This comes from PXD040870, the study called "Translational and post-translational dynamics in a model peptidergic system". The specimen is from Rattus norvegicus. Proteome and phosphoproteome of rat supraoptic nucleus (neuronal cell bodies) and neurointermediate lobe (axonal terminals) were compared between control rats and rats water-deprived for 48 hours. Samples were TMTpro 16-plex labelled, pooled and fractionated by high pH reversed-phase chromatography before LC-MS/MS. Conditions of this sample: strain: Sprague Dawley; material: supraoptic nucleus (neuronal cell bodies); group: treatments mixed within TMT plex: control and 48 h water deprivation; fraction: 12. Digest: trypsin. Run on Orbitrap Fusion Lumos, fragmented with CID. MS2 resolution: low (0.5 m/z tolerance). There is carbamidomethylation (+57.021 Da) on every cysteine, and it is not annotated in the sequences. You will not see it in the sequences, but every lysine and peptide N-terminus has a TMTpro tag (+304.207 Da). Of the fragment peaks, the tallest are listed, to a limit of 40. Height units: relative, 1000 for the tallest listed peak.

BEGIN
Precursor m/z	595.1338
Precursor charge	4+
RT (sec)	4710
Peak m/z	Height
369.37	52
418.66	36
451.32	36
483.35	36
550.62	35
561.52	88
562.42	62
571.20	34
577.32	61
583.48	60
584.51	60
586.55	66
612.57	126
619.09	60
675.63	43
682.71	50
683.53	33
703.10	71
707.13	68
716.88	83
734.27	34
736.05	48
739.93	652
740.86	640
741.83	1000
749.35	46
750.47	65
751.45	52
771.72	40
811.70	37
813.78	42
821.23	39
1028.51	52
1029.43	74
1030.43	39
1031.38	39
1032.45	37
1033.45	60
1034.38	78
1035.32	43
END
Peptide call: KVESALIKPINPR
P(correct): 90%
PTMs: only the fixed ones | Molecular formula: C90[13C]21H192N22[15N]6O27 | Calculated monoisotopic mass: 2376.5038 Da | Precursor error: +0.9 ppm | Matched intensity: 5% | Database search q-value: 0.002
Fragment annotation:
1028.51	y6
707.13	y10^2
821.23	y12^2
675.63	b7^2